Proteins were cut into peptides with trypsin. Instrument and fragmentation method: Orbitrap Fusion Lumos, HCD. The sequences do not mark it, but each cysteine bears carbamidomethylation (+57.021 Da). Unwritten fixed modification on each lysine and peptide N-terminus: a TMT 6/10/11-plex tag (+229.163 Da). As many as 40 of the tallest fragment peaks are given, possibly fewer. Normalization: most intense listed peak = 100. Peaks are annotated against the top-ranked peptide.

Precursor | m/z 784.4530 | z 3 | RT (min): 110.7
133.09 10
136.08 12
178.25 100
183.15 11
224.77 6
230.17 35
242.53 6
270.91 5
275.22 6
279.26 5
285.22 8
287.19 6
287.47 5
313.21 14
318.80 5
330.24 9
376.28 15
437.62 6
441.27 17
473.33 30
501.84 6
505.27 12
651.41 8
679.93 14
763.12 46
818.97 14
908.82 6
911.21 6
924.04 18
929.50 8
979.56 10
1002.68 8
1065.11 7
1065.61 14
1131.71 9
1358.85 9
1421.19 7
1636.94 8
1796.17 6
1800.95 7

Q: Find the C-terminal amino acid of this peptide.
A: Lysine, symbol K.

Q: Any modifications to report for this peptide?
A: Yes, it has oxidation on M1.

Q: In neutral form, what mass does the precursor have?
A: (m/z − 1.00728) × 3 = 2350.337 Da.

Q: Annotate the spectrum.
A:
imm Y 136.08
tag ion 230.17
y1 376.28
b2-CH4SO 441.27
y2 473.33
y6++ 501.84
b2 505.27
b4-CH4SO 651.41
y9++ 679.93
parent-CH4SO+++ 763.12
y11++ 818.97
y13++ 924.04
b6-CH4SO 929.50
y14-NH3++ 979.56
y6 1002.68
y7 1131.71
y9 1358.85
y11 1636.94

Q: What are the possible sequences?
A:
- M(+15.99)QPIYDNLEFLLRPK - very strong

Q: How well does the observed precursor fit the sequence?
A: That is an error of +10.5 ppm, since the calculated m/z is 784.4448.

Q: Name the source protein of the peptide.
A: PhoH family protein (Dhaf_3602, B8FQT2), residues 302 to 316.